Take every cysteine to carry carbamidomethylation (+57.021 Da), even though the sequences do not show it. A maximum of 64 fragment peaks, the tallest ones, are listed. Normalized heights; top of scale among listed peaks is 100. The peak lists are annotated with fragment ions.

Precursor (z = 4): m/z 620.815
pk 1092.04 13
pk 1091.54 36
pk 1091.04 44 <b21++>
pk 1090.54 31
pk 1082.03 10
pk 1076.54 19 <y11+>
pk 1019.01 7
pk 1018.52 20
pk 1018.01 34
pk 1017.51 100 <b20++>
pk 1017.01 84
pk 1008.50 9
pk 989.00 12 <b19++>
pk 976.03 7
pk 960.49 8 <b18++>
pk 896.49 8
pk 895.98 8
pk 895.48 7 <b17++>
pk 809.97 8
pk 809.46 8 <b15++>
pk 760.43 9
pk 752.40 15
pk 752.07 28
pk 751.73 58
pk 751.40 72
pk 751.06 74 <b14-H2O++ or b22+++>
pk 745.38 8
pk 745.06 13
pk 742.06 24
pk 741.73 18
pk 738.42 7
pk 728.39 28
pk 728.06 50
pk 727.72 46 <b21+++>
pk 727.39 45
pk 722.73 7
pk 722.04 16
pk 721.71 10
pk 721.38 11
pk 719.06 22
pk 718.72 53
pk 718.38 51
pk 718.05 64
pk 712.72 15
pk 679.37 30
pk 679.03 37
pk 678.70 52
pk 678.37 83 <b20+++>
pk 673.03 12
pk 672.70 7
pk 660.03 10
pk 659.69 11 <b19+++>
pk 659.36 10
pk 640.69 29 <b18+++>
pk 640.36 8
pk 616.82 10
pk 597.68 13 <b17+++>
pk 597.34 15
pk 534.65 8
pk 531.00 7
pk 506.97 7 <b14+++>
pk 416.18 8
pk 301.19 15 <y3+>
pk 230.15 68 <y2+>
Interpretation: KGVIKDKYGKDATNVGDEGGFAPN
ID confidence: fairly confident
Mods: none | Theoretical neutral mass: 2479.2343 Da | Cleavages seen: 9 of 23 | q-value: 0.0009 | Protein match: Gamma-enolase (ENO2, P09104) | Taxon: Homo sapiens | Neutral mass: 2479.231 Da | Termini: one end was not made by the enzyme | Residues the ladder does not order: K1-T13, G16-D17, P23-N24

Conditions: Organism(s): Homo sapiens. Sample conditions: material: neural retina; clinical group: healthy (no visual impairment). The enzyme used for digestion was chymotrypsin. Measured on timsTOF Pro 2. Fragment m/z values are accurate only to about 0.5.